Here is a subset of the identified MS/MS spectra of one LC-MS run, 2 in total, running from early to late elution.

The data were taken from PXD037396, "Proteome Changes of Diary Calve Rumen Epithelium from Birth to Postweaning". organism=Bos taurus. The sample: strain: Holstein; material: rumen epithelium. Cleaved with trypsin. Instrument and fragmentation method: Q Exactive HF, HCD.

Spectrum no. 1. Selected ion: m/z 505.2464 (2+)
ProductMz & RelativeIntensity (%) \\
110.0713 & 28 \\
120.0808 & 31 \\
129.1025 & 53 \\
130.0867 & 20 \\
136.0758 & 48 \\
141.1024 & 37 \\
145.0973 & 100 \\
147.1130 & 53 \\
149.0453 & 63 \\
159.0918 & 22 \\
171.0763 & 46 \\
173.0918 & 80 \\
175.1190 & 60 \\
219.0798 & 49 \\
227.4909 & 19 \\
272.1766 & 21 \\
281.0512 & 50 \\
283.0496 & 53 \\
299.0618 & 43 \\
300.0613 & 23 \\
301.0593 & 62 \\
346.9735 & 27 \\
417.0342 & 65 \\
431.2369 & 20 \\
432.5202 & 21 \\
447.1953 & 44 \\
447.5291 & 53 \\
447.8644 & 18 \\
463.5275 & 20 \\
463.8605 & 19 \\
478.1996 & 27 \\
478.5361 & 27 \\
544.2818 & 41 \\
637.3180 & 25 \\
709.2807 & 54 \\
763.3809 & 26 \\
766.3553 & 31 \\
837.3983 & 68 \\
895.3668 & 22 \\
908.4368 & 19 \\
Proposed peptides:
  TAAEN(+0.98)EFVK (prob. 95%)
Precursor error: +1.8 ppm
Share of listed intensity explained: 30%
Ions assigned:
immonium F: 120.0808
y1-H2O+: 129.1025
y1-NH3+: 130.0867
a2+: 145.0973
y1+: 147.1130
b2+: 173.0918
y5+: 637.3180
y6+: 766.3553
y7+: 837.3983
y8+: 908.4368

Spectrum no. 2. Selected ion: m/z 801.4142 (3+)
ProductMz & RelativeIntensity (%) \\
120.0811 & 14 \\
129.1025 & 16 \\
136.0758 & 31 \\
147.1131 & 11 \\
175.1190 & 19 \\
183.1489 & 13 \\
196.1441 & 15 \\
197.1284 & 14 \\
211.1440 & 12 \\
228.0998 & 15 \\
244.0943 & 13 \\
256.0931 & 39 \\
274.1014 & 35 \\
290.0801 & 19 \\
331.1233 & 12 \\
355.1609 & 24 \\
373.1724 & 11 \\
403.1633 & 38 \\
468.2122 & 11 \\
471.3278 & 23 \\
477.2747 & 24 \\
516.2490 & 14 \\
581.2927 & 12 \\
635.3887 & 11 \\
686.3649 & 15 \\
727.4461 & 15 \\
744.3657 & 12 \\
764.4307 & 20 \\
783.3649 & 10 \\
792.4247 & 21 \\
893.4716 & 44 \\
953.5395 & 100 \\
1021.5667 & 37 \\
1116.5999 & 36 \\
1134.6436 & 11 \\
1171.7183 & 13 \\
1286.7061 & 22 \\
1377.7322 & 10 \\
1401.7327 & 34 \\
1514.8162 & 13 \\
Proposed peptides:
  DGTVLC(+57.02)ELIN(+0.98)GLYPEGQAPVKK (prob. 90%)
Precursor error: +0.4 ppm
Share of listed intensity explained: 60%
Ions assigned:
y1-H2O+: 129.1025
immonium Y: 136.0758
y1+: 147.1131
internal-PV: 197.1284
b3-H2O+: 256.0931
b3+: 274.1014
internal-C(+57.02)E: 290.0801
b4-H2O+: 355.1609
b4+: 373.1724
internal-LC(+57.02)E: 403.1633
y4+: 471.3278
y9++: 477.2747
internal-LC(+57.02)EL: 516.2490
y7+: 727.4461
y9+: 953.5395
y10+: 1116.5999
y12+: 1286.7061
y13+: 1401.7327
y14+: 1514.8162